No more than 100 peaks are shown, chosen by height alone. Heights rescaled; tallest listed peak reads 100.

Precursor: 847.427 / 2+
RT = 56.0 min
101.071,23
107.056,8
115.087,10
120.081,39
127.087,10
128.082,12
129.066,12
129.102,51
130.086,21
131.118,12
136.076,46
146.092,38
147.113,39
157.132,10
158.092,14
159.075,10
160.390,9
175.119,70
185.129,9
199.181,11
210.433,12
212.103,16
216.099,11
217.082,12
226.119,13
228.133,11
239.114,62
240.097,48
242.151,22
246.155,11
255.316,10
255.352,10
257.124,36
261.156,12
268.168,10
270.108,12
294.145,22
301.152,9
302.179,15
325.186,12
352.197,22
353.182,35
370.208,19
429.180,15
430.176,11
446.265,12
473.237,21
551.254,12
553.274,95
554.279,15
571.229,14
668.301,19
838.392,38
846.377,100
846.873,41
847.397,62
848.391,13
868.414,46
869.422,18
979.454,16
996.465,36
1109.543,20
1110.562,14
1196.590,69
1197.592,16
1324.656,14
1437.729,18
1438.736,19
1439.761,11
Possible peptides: {"QQLQSLQSIDSGSFR": "99%"}
Explained intensity: 47% | Cleavages seen: 8 of 14 | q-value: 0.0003 | Protein: DUF6824 domain-containing protein (PHATRDRAFT_50479, B7GE84) | Location: 358-372 | Measured neutral mass: 1692.839 Da | Residues the ladder does not order: S5-L6, S8-I9, S11-F14
Fragment assignments: {"553.274": "y5", "175.119": "y1", "1196.590": "y11", "239.114": "b2-H2O", "240.097": "b2-NH3", "868.414": "y8", "120.081": "F immonium", "996.465": "y9", "257.124": "b2", "353.182": "b3-NH3", "101.071": "a1", "352.197": "b3-H2O", "242.151": "internal-QL", "370.208": "b3", "1438.736": "y13 iso1", "668.301": "y6", "1437.729": "y13", "869.422": "y8 iso1", "979.454": "y9-NH3", "1197.592": "y11 iso1", "554.279": "y5 iso1", "158.092": "y1-NH3", "1324.656": "y12", "216.099": "internal-QS"}

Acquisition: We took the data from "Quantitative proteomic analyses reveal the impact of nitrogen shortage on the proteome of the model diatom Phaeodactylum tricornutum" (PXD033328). Taxonomy: Phaeodactylum tricornutum. Proteins were subjected to digestion with trypsin. Note that the data were acquired on Q Exactive HF with HCD fragmentation.